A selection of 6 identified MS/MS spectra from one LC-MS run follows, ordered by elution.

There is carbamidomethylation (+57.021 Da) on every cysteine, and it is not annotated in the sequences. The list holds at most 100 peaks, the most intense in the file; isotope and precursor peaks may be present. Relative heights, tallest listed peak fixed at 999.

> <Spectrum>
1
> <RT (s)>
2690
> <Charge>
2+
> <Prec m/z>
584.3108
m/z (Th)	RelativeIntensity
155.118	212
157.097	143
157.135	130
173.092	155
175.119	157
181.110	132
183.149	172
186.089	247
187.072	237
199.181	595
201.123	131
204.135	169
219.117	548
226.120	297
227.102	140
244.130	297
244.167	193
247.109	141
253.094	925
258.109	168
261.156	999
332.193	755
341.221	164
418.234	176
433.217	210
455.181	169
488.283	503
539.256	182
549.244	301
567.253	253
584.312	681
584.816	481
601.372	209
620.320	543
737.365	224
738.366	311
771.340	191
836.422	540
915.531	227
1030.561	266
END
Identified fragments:
ion	m/z
y_2 +NK	261.156
y_3 +A	332.193
y_5 +GV	488.283
y_6 +L	601.372
y_9 +NSI	915.531
y_10 +D	1030.561
b_2 +HD	253.094
b_5 +NSI	567.253
b_7 +LG	737.365
b_8 +V	836.422
y_2-NH3	244.130
b_5-H2O	549.244
a_5	539.256
p++	584.312
int. GV	157.097
int. AN	186.089
int. SI	201.123
int. LGVA	341.221
p++ isotope	584.816
Suggested sequence: HDNSILGVANK
Estimated confidence: 99%
Competing matches: none close
Precursor error: +2.3 ppm
Bond coverage: 7 of 10
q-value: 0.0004
Precursor neutral mass: 1166.607 Da

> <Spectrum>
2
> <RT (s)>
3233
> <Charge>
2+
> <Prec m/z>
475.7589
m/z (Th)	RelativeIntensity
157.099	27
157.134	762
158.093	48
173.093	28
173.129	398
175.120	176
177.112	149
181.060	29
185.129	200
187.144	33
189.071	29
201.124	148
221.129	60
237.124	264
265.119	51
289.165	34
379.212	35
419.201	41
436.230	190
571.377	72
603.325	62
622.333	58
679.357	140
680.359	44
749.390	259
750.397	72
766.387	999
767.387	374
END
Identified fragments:
ion	m/z
y_1 +R	175.120
y_3 +GG	289.165
y_4 +F	436.230
y_6 +SV	622.333
y_7 +G	679.357
y_8 +S	766.387
b_2 +AI	185.129
y_1-NH3	158.093
y_4-NH3	419.201
a_2	157.134
int. IS-CO	173.129
int. IS	201.124
y_7 isotope	680.359
y_8 isotope	767.387
Suggested sequence: AISGSVFGGR
Estimated confidence: 85%
Competing matches: none close
Precursor error: +5.4 ppm
Bond coverage: 6 of 9
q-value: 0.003
Precursor neutral mass: 949.503 Da

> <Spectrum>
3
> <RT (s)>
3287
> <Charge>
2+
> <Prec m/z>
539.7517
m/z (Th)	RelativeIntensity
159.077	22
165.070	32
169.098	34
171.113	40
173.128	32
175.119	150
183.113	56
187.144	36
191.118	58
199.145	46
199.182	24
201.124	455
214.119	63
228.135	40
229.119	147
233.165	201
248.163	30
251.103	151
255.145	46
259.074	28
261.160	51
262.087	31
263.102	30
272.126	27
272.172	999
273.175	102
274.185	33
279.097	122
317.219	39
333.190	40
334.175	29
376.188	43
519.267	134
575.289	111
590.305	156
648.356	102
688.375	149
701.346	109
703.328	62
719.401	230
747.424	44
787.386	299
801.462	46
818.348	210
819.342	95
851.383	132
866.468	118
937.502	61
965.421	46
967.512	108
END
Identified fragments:
ion	m/z
y_1 +R	175.119
y_2 +P	272.172
y_6	703.328
y_7 +D	818.348
y_8 +F	965.421
b_2 +IF	261.160
b_3 +D	376.188
y_2-NH3	255.145
a_2	233.165
y_2 isotope	273.175
Suggested sequence: IFDAMNDPR
Estimated confidence: 98%
Competing matches: none close
Precursor error: -2.3 ppm
Bond coverage: 5 of 8
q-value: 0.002
Precursor neutral mass: 1077.489 Da

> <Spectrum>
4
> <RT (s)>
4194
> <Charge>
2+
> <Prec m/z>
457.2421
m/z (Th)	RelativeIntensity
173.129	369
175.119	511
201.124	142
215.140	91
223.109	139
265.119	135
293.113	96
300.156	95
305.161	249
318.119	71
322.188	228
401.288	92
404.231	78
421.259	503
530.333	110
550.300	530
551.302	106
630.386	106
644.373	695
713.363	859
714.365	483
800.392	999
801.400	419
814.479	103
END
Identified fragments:
ion	m/z
y_1 +R	175.119
y_2 +F	322.188
y_3 +V	421.259
y_4 +E	550.300
y_5 +Y	713.363
b_2 +SL	201.124
y_2-NH3	305.161
y_3-NH3	404.231
a_2	173.129
int. YE-CO	265.119
int. YE	293.113
y_4 isotope	551.302
y_5 isotope	714.365
Suggested sequence: SLYEVFR
Estimated confidence: 95%
Competing matches: none close
Precursor error: -1.0 ppm
Bond coverage: 5 of 6
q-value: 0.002
Precursor neutral mass: 912.470 Da

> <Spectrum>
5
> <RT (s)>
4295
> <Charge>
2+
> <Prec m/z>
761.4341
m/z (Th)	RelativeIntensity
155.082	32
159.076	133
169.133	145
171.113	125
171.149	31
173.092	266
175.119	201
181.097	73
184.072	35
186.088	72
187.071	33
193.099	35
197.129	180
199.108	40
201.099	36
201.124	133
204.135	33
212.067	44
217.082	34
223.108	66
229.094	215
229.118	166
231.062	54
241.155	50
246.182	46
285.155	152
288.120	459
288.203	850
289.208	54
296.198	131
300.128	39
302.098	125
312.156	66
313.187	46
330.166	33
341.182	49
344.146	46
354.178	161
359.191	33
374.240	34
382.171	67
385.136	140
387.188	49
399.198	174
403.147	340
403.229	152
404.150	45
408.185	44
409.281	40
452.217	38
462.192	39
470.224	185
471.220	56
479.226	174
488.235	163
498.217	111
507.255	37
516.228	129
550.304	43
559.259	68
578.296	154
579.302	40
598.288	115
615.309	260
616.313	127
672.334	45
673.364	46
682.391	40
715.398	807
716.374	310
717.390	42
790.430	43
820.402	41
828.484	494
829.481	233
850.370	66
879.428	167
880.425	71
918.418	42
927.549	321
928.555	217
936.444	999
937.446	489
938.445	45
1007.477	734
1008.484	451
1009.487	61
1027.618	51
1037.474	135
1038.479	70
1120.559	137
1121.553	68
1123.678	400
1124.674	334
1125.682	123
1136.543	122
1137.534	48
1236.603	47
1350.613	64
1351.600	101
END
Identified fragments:
ion	m/z
y_2 +VK	246.182
y_7	715.398
y_8 +L	828.484
y_9 +V	927.549
y_11 +PV	1123.678
b_2 +VA	171.113
b_3 +N	285.155
b_4 +N	399.198
b_4-NH3	382.171
b_5-NH3	479.226
b_6-NH3	578.296
int. PVV	296.198
int. ANN	300.128
int. PSGV	341.182
int. PVVL	409.281
int. PSGVE	470.224
b_6-NH3 isotope	579.302
y_8 isotope	829.481
y_9 isotope	928.555
y_11 isotope	1124.674
y_11 2nd isotope	1125.682
Suggested sequence: VANNPVVLPSGVEVK
Estimated confidence: 99%
Competing matches: none close
Precursor error: -1.7 ppm
Bond coverage: 7 of 14
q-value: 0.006
Precursor neutral mass: 1520.854 Da

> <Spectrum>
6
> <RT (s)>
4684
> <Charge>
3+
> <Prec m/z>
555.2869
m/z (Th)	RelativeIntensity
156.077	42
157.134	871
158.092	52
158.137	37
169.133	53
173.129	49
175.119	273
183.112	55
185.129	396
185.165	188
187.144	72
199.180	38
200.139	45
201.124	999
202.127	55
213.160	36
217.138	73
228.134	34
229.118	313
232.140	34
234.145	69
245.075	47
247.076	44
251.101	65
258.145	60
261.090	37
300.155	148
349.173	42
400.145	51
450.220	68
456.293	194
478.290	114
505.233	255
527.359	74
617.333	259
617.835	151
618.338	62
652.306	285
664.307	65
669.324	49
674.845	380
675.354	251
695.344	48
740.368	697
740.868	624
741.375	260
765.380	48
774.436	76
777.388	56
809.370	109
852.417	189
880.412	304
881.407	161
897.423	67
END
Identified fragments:
ion	m/z
y_1 +R	175.119
y_4 +PAL	456.293
y_8++	478.290
y_10++ +YD	617.333
y_11++ +D	674.845
y_12++ +M	740.368
b_2 +AL	185.129
y_1-NH3	158.092
a_2	157.134
int. DE	245.075
int. MD	247.076
a_2 isotope	158.137
y_10++ isotope	617.835
y_10++ 2nd isotope	618.338
y_12++ isotope	740.868
y_12++ 2nd isotope	741.375
Suggested sequence: ALMDYDETLRPALR
Estimated confidence: 90%
Competing matches: none close
Precursor error: -0.6 ppm
Bond coverage: 6 of 13
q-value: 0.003
Precursor neutral mass: 1662.839 Da

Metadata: Protease used: trypsin. Note that the instrument was Q Exactive.